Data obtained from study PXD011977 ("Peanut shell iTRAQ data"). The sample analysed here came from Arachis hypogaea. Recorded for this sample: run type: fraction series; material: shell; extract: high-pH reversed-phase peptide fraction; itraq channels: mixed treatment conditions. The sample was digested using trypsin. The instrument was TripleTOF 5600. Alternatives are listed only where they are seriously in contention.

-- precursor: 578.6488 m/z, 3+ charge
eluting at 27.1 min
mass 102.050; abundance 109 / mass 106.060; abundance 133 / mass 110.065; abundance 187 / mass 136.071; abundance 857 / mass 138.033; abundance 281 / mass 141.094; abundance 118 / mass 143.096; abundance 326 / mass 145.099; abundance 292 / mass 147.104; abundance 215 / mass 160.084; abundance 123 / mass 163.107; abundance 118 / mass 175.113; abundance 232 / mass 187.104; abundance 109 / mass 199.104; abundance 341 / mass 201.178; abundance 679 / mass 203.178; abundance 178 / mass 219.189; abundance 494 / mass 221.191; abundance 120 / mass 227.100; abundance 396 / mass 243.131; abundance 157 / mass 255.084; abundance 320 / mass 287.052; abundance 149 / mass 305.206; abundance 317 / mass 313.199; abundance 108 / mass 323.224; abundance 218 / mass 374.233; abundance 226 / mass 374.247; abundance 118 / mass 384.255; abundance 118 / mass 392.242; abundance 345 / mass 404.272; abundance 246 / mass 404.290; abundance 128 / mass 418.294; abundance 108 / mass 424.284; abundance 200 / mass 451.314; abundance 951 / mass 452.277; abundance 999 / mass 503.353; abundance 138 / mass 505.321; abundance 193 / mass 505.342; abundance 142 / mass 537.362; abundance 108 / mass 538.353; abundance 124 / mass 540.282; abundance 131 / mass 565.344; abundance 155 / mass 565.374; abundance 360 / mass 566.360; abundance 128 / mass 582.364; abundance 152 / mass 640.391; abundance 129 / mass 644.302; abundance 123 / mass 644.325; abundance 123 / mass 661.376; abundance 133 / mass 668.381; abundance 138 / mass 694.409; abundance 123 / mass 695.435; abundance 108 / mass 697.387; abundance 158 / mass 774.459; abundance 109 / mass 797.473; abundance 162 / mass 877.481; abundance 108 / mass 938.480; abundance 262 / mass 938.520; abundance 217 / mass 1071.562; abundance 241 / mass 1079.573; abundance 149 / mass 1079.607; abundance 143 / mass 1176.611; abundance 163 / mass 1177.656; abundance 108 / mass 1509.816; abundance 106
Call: [iTRAQ8plex]-FLEEDVDMK[iTRAQ8plex]
Certainty: confident, 99%
Modifications: an iTRAQ 8-plex tag on the N-terminus and an iTRAQ 8-plex tag on K9
Molecular formula: C63[13C]14H124N16[15N]2O24S
Calculated monoisotopic mass: 1732.9167 Da
Precursor mass error: +4.5 ppm
Share of listed intensity explained: 23%
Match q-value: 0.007
Residues whose order the peaks leave open: E4-D5
Interpreted peaks:
y1 +K[iTRAQ8plex]	451.314
y2 +M	582.364
y3 +D	697.387
b1 +[iTRAQ8plex]-F	452.277
b2 +L	565.374
b3 +E	694.409
b5 +ED	938.480
a1	424.284
a2	537.362